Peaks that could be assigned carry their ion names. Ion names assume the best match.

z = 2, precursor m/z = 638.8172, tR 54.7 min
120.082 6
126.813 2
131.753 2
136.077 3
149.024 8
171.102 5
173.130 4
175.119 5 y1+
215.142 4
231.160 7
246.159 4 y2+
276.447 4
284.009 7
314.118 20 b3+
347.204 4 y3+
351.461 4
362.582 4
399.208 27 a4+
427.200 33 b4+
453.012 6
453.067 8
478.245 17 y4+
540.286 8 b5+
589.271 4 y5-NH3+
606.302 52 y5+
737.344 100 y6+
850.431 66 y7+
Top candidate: [Gln->pyro-Glu]-QMALLMQMTAR - very high, 99%
Elemental formula: C53H93N15O15S3; Theoretical neutral mass: 1275.6138 Da; Matched intensity: 82%; Bonds covered: 8 of 10; Observed mass: 1275.620 Da

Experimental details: The sample originates from Homo sapiens. The proteins had been digested by trypsin. Peptides were fragmented with HCD.